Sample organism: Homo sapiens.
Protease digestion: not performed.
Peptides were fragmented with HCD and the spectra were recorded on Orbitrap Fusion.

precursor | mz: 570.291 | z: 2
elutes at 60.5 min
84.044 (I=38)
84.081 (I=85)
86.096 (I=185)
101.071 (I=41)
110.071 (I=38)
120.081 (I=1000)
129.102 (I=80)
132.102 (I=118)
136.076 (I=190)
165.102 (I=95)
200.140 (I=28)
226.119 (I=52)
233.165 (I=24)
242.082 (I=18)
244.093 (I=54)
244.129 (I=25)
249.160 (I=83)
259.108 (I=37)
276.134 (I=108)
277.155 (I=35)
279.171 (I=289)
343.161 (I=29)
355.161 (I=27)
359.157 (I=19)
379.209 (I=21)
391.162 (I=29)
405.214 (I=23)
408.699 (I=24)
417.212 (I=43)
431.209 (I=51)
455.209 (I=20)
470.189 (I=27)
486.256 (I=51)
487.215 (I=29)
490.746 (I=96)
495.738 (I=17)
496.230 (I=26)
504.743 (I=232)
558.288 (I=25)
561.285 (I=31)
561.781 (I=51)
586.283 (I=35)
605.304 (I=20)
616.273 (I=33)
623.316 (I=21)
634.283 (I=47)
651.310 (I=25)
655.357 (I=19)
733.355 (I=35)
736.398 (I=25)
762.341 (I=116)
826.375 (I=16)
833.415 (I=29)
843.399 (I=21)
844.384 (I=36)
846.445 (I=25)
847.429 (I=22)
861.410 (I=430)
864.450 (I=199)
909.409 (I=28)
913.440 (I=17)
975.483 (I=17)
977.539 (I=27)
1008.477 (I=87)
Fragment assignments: y1+ +I = 132.102; y2+ +F = 279.171; y7+ = 864.450; b2+ +FQ = 276.134; b3+ +D = 391.162; b5+ +KD = 634.283; b6+ +Q = 762.341; b7+ +V = 861.410; b7++ = 431.209; b8+ +F = 1008.477; b8++ = 504.743; y8-NH3+ = 975.483; b2-NH3+ = 259.108; b5-H2O+ = 616.273; b7-H2O+ = 843.399; b7-NH3+ = 844.384; b8-H2O++ = 495.738; b8-NH3++ = 496.230; a7+ = 833.415; parent-H2O++ = 561.285; parent-NH3++ = 561.781; int(QD) = 244.093; int(DK) = 244.129; int(DQV) = 343.161; int(DKD) = 359.157; int(QDKD) = 487.215; imm(Q-NH3) = 84.044; imm(K-NH3) = 84.081; imm(L/I) = 86.096; imm(Q) = 101.071; imm(F) = 120.081
Proposed sequence: FQDKDQVFI
Confidence: near certain, 99%
Modified residues: none | Intensity explained: 73% | Protein's organism: Homo sapiens | Residues the ladder does not order: F1-Q2, K4-D5
Looks chimeric with: YLQIHPQEL, charge 2, m/z 570.81; its peaks: b2+ = 277.155; b3+ = 405.214; y4+ = 486.256; y5+ = 623.316; b5+ = 655.357; y6+ = 736.398; y8+ = 977.539